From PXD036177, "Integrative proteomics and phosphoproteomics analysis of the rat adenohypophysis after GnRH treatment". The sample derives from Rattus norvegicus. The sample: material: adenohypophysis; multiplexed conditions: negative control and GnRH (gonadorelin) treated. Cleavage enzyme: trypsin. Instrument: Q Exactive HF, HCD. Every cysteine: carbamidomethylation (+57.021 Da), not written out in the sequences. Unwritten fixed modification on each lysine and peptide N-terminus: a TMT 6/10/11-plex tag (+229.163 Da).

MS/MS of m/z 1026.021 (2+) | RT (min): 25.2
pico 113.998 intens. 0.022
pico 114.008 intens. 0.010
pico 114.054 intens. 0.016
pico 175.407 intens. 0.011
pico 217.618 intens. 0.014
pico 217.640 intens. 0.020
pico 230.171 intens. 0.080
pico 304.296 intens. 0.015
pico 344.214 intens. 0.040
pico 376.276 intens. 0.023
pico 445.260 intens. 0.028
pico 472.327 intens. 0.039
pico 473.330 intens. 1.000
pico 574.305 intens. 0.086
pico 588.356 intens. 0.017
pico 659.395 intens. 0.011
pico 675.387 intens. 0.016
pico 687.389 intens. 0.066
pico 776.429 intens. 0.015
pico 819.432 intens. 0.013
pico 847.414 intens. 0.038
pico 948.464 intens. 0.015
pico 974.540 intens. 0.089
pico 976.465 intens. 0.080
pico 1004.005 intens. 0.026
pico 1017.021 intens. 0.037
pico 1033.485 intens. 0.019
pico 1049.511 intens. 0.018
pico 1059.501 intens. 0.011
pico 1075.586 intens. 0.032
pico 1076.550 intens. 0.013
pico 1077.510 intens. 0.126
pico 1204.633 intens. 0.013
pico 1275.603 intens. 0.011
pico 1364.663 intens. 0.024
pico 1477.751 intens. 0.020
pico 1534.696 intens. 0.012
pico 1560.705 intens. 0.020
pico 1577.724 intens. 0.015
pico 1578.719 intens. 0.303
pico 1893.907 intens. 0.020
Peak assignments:
473.330: y2+
1578.719: b12+
1077.510: b7+
974.540: y7+
574.305: b3+
976.465: b6+
230.171: whole tag
687.389: b4+
344.214: b1+
847.414: b5+
1017.021: precursor-H2O++
1075.586: y8+
445.260: b2+
1364.663: y10+
376.276: y1+
1477.751: y11+
1560.705: b12-H2O+
1049.511: a7+
588.356: y3+
675.387: y4+
776.429: y5+
948.464: a6+
1204.633: y9+
1059.501: b7-H2O+
1275.603: b9+
659.395: a4+
Best hit: NTELCETPTTSDPK 0.99
Modifications: only the fixed ones | Calculated mass: 2050.0294 Da | Intensity explained: 89% | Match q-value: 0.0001 | Protein match: UBX domain-containing protein 4 (Ubxn4, Q5HZY0) | Protein positions: 150-163 | Taxon: Rattus norvegicus | Measured neutral mass: 2050.027 Da | Stretches of unproven order: P8-T9